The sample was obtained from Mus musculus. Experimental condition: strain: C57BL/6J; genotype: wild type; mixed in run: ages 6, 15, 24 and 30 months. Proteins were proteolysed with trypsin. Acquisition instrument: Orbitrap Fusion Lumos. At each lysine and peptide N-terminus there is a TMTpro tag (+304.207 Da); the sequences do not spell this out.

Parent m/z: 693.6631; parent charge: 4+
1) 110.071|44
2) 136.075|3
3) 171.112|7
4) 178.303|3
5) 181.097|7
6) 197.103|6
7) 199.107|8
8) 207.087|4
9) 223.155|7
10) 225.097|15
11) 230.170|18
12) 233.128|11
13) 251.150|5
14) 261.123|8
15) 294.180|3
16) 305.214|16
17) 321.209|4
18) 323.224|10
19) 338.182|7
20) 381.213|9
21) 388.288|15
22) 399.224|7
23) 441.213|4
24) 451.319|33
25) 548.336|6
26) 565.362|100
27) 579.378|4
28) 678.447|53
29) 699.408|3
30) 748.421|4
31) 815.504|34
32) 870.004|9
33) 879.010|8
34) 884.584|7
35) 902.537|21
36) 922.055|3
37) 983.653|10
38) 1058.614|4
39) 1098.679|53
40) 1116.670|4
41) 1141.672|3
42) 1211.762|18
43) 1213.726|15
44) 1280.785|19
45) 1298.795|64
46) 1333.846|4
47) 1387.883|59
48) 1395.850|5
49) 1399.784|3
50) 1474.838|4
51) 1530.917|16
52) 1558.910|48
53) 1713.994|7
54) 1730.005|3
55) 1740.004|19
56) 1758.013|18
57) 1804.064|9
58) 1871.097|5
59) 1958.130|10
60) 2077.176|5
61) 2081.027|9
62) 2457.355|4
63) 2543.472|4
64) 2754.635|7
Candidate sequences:
#1 FKVDLSPYPTISHINK [99%]
Calculated monoisotopic mass: 2770.6203 Da | Mass error: +1.1 ppm | Matched intensity: 73% | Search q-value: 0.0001 | Protein match: Maleylacetoacetate isomerase (Gstz1, Q9WVL0) | Location: 176-191 | Protein's organism: Mus musculus | Neutral mass: 2770.623 Da | Order taken from the database: F1-K2
Peaks accounted for:
| m/z | ion |
|---|---|
| 110.07 | imm(H) |
| 136.08 | imm(Y) |
| 171.11 | int. PT-CO |
| 181.10 | int. PT-H2O |
| 197.10 | int. SH-CO |
| 199.11 | int. PT |
| 207.09 | int. SH-H2O |
| 223.16 | int. HI-CO |
| 225.10 | int. SH |
| 233.13 | int. PY-CO |
| 251.15 | int. HI |
| 261.12 | int. PY |
| 305.21 | tag ion |
| 338.18 | int. ISH |
| 399.22 | int. PTIS |
| 451.32 | y1 |
| 548.34 | y2-NH3 |
| 565.36 | y2 |
| 678.45 | y3 |
| 815.50 | y4 |
| 870.00 | b10-H2O^2+ |
| 879.01 | b10^2+ |
| 884.58 | b2 |
| 902.54 | y5 |
| 983.65 | b3 |
| 1098.68 | b4 |
| 1116.67 | y7 |
| 1211.76 | b5 |
| 1213.73 | y8 |
| 1280.79 | b6-H2O |
| 1298.80 | b6 |
| 1395.85 | b7 |
| 1530.92 | a8 |
| 1558.91 | b8 |
| 2077.18 | b13-NH3 |